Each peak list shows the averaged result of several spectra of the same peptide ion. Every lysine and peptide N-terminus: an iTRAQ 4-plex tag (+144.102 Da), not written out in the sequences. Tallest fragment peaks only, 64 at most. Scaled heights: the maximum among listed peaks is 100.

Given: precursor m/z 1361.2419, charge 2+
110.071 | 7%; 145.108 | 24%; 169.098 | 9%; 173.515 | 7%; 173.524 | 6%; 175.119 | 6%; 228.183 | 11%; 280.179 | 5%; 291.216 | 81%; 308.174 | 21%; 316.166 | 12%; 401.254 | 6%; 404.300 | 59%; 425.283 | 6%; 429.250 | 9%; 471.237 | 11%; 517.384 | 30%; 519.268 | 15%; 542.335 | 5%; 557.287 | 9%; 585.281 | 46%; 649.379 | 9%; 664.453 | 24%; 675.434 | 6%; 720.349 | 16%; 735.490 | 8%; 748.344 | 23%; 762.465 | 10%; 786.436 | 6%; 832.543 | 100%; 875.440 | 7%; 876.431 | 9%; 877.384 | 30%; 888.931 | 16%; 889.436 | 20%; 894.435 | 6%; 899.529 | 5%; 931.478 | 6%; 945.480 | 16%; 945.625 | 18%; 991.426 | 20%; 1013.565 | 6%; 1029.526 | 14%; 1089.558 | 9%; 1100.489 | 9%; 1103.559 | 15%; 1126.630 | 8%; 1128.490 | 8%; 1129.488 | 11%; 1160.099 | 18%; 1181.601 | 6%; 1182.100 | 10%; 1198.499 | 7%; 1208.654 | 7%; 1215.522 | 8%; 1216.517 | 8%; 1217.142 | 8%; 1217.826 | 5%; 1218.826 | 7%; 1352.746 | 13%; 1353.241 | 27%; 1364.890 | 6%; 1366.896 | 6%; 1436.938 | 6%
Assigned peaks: 291.216 y1, 404.300 y2, 517.384 y3, 664.453 y4, 735.490 y5, 832.543 y6, 945.625 y7, 1217.826 y8, 1364.890 y9, 308.174 b1, 471.237 b2, 585.281 b3, 748.344 b4, 877.384 b5, 991.426 b6, 1128.490 b7, 1215.522 b8, 888.931 b12++, 945.480 b13++, 1029.526 b15++, 1198.499 b8-NH3, 280.179 a1, 557.287 a3, 720.349 a4, 1100.489 a7, 169.098 internal PA, 316.166 internal PAF, 429.250 internal LPAF, 542.335 internal PAFLL, 110.071 imm. H, 145.108 intact tag, 889.436 b12++ isotope, 1129.488 b7 isotope, 1216.517 b8 isotope, 1218.826 y8 isotope
What it could be:
1. YYNYENHSAAFKLPAFLLK (0.99)
Share of listed intensity explained: 73% | Residues the ladder does not order: none

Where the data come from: Species: Plasmodium falciparum. Ions fragmented via HCD.